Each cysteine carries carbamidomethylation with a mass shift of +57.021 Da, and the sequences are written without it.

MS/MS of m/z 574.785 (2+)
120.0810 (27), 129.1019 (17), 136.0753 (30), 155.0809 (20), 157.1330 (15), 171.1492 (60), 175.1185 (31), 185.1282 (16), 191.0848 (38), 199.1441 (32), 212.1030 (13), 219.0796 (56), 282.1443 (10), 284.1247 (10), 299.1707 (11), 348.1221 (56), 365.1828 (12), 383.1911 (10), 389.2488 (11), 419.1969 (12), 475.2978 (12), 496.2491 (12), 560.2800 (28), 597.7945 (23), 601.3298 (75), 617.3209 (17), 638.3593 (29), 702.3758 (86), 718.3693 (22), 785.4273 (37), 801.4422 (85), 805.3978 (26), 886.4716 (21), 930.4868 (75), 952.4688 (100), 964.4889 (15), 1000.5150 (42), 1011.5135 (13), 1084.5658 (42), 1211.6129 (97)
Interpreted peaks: {"175.1185": "y(1) +R", "389.2488": "y(3) +TI", "601.3298": "y(5) +PD", "702.3758": "y(6) +T", "801.4422": "y(7) +V", "930.4868": "y(8) +E", "219.0796": "b(2) +M[Oxidation]A", "348.1221": "b(3) +E", "155.0809": "b(2)-CH4SO", "284.1247": "b(3)-CH4SO", "383.1911": "b(4)-CH4SO", "191.0848": "a(2)"}
Peptide candidates:
1. M[Oxidation]AEVTPDTIR (0.99)
Modifications: oxidation on M1 | Molecular formula: C47H81N13O18S | Monoisotopic mass: 1147.5543 Da | Observed mass: 1147.555 Da

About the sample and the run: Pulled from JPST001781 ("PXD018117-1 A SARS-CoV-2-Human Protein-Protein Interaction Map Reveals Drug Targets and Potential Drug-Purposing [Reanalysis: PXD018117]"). The proteins underwent trypsin digestion. What were the spectra measured on? Q Exactive Plus.